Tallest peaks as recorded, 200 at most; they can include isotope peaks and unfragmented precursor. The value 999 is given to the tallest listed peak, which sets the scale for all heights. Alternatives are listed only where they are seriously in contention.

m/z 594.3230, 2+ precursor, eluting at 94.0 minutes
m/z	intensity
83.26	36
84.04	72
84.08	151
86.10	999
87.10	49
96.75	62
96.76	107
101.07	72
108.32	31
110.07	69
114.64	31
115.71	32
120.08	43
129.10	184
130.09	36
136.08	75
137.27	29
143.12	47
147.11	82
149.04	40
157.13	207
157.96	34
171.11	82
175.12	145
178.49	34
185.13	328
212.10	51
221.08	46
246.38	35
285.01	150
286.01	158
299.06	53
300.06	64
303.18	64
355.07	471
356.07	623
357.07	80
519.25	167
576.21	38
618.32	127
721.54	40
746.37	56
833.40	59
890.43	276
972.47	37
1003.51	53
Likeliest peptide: LAIGSQVSEQR
Confidence in the match: 0.99
Molecular formula: C49H86N16O18
Precursor error: +0.7 ppm
Share of listed intensity explained: 49%
Source protein: DNA replication licensing factor MCM5 (TRIADDRAFT_50365, B3S0P8)
Position in protein: 676-686
Precursor neutral mass: 1186.631 Da
Peak labels: [(84.04, "E-H2O immonium"), (86.10, "L/I immonium"), (87.10, "L/I immonium 13C"), (101.07, "Q immonium"), (143.12, "IG-CO internal"), (157.13, "a2"), (171.11, "IG internal"), (175.12, "y1"), (185.13, "b2"), (303.18, "y2"), (519.25, "y4"), (618.32, "y5"), (746.37, "y6"), (833.40, "y7"), (890.43, "y8"), (1003.51, "y9")]

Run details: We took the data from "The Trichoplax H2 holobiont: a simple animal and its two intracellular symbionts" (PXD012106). Source species: Trichoplax sp. H2. Experimental condition: material: whole animals. The sample was digested using trypsin. The peptide ions were fragmented by HCD; the mass spectrometer was Q Exactive.